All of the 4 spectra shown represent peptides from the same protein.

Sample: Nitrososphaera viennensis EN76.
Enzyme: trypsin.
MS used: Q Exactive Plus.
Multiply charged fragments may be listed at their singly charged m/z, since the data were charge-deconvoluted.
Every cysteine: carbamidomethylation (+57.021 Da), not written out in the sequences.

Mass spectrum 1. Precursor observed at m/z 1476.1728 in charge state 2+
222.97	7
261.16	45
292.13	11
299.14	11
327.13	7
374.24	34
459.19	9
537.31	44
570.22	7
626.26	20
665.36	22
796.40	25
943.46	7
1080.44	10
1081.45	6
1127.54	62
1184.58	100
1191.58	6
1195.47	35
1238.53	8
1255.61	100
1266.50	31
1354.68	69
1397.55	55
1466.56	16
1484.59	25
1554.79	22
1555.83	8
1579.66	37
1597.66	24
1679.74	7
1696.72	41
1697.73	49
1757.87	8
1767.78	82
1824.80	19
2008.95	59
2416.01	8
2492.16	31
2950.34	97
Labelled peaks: 261.16 y2, 374.24 y3, 537.31 y4, 665.36 y5, 796.40 y6, 943.46 y7, 1127.54 y9, 1184.58 y10, 1255.61 y11, 1354.68 y12, 1554.79 y14, 2008.95 y18, 1191.58 y21^2, 327.13 b2, 570.22 b4, 1080.44 b8, 1195.47 b9, 1266.50 b10, 1397.55 b11, 1484.59 b12, 1597.66 b13, 1696.72 b14, 1767.78 b15, 1824.80 b16, 2492.16 y22-18, 1466.56 b12-18, 1579.66 b13-18, 1679.74 b14-17, 299.14 a2, 292.13 internal QY, 626.26 internal PFEHD, 1697.73 b14+i
Likeliest peptide: YYDQPFEHDAMSIVAGPSFMQYLNK - 99%

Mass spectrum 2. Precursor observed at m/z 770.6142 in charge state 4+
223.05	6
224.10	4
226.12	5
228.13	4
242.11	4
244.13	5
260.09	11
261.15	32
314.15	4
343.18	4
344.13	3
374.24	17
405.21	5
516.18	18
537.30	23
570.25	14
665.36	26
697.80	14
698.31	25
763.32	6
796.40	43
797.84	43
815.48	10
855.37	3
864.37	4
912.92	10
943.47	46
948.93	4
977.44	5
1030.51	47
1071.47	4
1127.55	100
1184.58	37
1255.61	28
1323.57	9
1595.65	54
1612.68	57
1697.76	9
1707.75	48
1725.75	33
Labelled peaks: 261.15 y2, 374.24 y3, 537.30 y4, 665.36 y5, 796.40 y6, 943.47 y7, 1030.51 y8, 1127.55 y9, 1184.58 y10, 1255.61 y11, 570.25 b4, 698.31 b5, 1071.47 b8, 1323.57 b10, 697.80 b11^2, 763.32 b12^2, 1612.68 b13, 1725.75 b14, 912.92 b15^2, 244.13 y2-17, 1595.65 b13-17, 797.84 b13-18^2, 1707.75 b14-18, 1697.76 a14, 224.10 internal GPS-18, 226.12 internal QP, 228.13 internal LN, 242.11 internal GPS, 405.21 internal QYL
Likeliest peptide: KYYDQPFEHDAMSIVAGPSFMQYLNK - 99%

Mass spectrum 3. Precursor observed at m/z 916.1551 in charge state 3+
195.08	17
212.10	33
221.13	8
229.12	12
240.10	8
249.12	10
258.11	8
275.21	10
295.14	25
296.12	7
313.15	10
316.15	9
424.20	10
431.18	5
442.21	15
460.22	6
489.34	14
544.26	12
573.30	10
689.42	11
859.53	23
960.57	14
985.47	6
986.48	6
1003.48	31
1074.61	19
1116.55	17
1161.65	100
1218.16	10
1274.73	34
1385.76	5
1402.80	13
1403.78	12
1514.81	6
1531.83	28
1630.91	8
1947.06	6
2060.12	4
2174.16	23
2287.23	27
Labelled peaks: 275.21 y2, 489.34 y4, 689.42 y6, 859.53 y8, 960.57 y9, 1074.61 y10, 1161.65 y11, 1274.73 y12, 1402.80 y13, 1531.83 y14, 1630.91 y15, 2174.16 y20, 2287.23 y21, 212.10 b2, 313.15 b3, 460.22 b4, 573.30 b5, 1003.48 b9, 1116.55 b10, 1385.76 y13-17, 1514.81 y14-17, 195.08 b2-17, 295.14 b3-18, 296.12 b3-17, 442.21 b4-18, 985.47 b9-18, 221.13 internal TF-28, 229.12 internal ID, 240.10 internal EQ-18, 249.12 internal TF, 258.11 internal EQ, 316.15 internal DLS, 431.18 internal DLSD, 986.48 b9-18+i
Likeliest peptide: NPTFIDLSDLVEQISNTGLAETLKK - 99%

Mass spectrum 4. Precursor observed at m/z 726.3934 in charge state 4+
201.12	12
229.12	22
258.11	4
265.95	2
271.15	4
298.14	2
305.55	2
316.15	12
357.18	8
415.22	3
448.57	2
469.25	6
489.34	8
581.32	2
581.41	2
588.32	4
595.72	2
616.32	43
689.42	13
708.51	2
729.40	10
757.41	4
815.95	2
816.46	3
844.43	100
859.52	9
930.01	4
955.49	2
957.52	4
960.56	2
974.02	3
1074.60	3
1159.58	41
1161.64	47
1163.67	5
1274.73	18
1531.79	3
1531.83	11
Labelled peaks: 489.34 y4, 689.42 y6, 859.52 y8, 960.56 y9, 1074.60 y10, 1161.64 y11, 581.32 y11^2, 1274.73 y12, 1531.83 y14, 815.95 y15^2, 930.01 y17^2, 271.15 b2, 469.25 b4, 616.32 b5, 729.40 b6, 844.43 b7, 957.52 b8, 1159.58 b10, 757.41 y14-18^2, 588.32 a5, 201.12 internal LS, 229.12 internal ID, 258.11 internal EQ, 298.14 internal DLS-18, 316.15 internal DLS, 357.18 internal VEQ, 415.22 internal SDLV, 816.46 y15^2+i
Likeliest peptide: RNPTFIDLSDLVEQISNTGLAETLKK - 99%

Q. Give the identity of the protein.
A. Uncharacterized protein (NVIE_019900, A0A060HRU0).

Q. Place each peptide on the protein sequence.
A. RNPTFIDLSDLVEQISNTGLAETLKK (9-34), NPTFIDLSDLVEQISNTGLAETLKK (10-34), KYYDQPFEHDAMSIVAGPSFMQYLNK (34-59), YYDQPFEHDAMSIVAGPSFMQYLNK (35-59).

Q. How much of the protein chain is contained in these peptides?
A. 51 of 97 residues, which is 53%.